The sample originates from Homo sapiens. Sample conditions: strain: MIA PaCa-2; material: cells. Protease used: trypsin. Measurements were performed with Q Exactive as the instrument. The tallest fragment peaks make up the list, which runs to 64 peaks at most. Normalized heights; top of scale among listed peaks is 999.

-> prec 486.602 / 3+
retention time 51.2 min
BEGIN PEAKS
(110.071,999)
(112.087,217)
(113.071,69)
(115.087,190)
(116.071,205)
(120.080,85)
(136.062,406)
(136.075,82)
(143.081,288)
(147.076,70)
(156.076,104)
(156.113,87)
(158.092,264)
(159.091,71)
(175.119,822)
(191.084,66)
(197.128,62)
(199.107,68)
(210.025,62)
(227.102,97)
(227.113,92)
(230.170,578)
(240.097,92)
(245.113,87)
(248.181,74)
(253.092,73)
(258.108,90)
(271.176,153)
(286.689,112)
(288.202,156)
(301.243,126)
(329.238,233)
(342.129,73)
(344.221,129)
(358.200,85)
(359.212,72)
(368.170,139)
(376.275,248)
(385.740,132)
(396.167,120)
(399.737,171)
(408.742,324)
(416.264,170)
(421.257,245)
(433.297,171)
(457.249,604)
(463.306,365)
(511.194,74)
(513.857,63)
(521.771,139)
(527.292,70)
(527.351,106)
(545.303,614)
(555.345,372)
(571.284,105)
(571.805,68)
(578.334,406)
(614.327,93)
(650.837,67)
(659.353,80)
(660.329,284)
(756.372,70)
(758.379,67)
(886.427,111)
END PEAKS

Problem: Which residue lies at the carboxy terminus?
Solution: Arginine, i.e. R.

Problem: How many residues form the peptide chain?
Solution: The peptide is 10 residues long.

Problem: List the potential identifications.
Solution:
#1 [+229.1629]-VSRPEN[+0.9840]EQLR: firm

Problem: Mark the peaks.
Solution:
y1	175.12
y2	288.20
y4	545.30
y5	660.33
y7	886.43
b1	329.24
b3++	286.69
b5++	399.74
b6++	457.25
b7++	521.77
y1-NH3	158.09
y2-NH3	271.18
y4-H2O	527.29
b3-NH3	555.35
a1	301.24
internal PEN[+0.9840]	342.13
immonium R-NH3	112.09
whole tag	230.17

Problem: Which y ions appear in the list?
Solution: y1, y2, y4, y5 and y7.

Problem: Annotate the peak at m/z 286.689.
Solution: The ion b3++ accounts for m/z 286.689: the first 3 residues (VSR), charge 2+.

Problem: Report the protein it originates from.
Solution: Protein LSM14 homolog A (LSM14A, Q8ND56), residues 244 to 253.